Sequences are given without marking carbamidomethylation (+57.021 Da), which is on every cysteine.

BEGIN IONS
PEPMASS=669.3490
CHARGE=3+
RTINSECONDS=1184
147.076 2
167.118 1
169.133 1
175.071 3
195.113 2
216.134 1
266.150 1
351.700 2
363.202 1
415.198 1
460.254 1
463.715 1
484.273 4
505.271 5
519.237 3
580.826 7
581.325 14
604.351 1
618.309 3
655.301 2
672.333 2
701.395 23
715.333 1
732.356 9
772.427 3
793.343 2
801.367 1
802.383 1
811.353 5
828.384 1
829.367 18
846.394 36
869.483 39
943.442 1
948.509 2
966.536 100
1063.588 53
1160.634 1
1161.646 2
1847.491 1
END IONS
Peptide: SSSKEVNNPPPPAPVATGTR
Estimated probability: 99%
Lower-ranked matches: none
Calculated mass: 2005.0229 Da; Cleavages seen: 12 of 19; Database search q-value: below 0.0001; From protein: GTPase-activating protein GYP5 (SMACR_06265, A0A8S8ZK03); Location: 267-286; Observed mass: 2005.025 Da
Identified fragments:
147.076: a2
167.118: internal-PP-CO
175.071: b2
195.113: internal-PP
216.134: internal-SK
266.150: internal-PPA
363.202: internal-PPPA
460.254: internal-PPPPA
463.715: b9-NH3++
505.271: y5
519.237: b5
580.826: y12++
604.351: y6
618.309: b6
701.395: y7
715.333: b7-NH3
732.356: b7
772.427: y8
828.384: b8-H2O
829.367: b8-NH3
846.394: b8
869.483: y9
943.442: b9
948.509: y10-H2O
966.536: y10
1063.588: y11
1160.634: y12
1161.646: y12 isotope

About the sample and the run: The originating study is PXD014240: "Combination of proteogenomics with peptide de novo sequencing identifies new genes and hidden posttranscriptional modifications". organism=Sordaria macrospora. The protease here was trypsin.